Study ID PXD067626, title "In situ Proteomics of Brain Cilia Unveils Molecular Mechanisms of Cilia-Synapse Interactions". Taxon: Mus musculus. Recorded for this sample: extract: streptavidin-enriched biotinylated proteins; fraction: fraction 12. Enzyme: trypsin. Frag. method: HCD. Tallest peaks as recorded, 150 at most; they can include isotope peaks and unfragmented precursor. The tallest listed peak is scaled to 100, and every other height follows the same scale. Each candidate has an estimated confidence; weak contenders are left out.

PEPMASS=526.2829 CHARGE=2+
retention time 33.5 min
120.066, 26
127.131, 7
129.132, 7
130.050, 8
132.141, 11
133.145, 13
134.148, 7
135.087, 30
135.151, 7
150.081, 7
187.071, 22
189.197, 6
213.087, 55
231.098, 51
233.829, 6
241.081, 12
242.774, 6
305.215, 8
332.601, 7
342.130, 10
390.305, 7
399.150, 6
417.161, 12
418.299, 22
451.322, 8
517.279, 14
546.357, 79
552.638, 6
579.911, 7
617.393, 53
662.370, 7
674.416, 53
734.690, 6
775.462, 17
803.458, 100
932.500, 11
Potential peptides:
1) (tmtpro)-LQAGEET - 99%
Mods: a TMTpro tag on the N-terminus
Elemental formula: C38[13C]7H75N9[15N]2O17
Bond coverage: 6 of 6
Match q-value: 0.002
Protein: Neurochondrin (Ncdn, Q9Z0E0)
Residues: 707-713
Observed mass: 1050.551 Da
Residues the ladder does not order: none
Peak identities: 803.458 (b5+); 546.357 (b2+); 617.393 (b3+); 674.416 (b4+); 231.098 (y2-H2O+); 120.066 (y1+); 418.299 (b1+); 187.071 (internal GE); 775.462 (a5+); 517.279 (precursor-H2O++); 133.145 (reporter ion); 417.161 (y4-H2O+); 132.141 (reporter ion); 932.500 (b6+); 305.215 (whole tag); 135.151 (reporter ion); 129.132 (reporter ion); 134.148 (reporter ion); 127.131 (reporter ion); 390.305 (a1+)